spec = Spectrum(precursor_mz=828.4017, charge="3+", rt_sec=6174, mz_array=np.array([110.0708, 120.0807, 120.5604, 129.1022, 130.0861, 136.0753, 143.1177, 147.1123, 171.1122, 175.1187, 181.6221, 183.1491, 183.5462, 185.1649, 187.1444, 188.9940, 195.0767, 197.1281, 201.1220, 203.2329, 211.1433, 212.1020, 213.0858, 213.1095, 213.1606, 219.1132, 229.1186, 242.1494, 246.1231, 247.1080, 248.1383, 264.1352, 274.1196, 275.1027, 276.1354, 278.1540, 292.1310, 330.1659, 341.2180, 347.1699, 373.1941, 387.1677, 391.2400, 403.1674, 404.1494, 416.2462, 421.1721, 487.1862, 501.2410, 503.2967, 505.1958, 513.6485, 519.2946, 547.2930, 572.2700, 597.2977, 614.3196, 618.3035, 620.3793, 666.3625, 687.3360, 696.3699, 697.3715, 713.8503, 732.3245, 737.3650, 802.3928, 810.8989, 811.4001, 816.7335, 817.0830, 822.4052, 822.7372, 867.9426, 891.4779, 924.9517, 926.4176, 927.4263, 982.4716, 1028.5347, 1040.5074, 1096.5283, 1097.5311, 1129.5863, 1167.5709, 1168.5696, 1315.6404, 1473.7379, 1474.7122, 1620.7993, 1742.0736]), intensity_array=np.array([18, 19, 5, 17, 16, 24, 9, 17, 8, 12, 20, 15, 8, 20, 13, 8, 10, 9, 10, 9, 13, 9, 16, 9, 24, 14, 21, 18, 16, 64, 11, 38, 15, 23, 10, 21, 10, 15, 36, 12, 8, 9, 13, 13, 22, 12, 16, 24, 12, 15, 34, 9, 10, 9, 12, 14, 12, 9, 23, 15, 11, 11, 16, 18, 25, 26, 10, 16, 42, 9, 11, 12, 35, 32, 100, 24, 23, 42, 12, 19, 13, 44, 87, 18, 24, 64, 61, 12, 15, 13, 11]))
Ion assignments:
mz,ion
147.1123,y1
278.1540,y2
391.2400,y3
519.2946,y4
666.3625,y5
891.4779,y7
1028.5347,y8
1129.5863,y9
1473.7379,y12
737.3650,y12++
1620.7993,y13
810.8989,y13++
924.9517,y15++
1096.5283,y18++
292.1310,b2
421.1721,b3
129.1022,y1-H2O
130.0861,y1-NH3
802.3928,y13-NH3++
274.1196,b2-H2O
275.1027,b2-NH3
403.1674,b3-H2O
404.1494,b3-NH3
505.1958,b4-NH3
732.3245,b6-H2O
264.1352,a2
822.4052,p-H2O+++
822.7372,p-NH3+++
330.1659,internal TLD
373.1941,internal QLM
110.0708,H immonium
120.0807,F immonium
136.0753,Y immonium
Peptide matches:
1. QYETLDLFTNETHPQFQLMK - confident, 99%
Modified residues: none
Elemental formula: C112H167N27O35S
Calculated monoisotopic mass: 2482.1839 Da
Precursor error: -0.2 ppm
Intensity explained: 40%
Bonds covered: 13 of 19
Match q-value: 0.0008
Precursor neutral mass: 2482.183 Da

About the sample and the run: The sample analysed here came from Arabidopsis thaliana. Sample conditions: genotype: DCS3 overexpression (HA tag); treatment: immunoprecipitation bait DCS3 (HA tag). The protease used was trypsin. How were the spectra acquired? On Orbitrap Fusion, using HCD.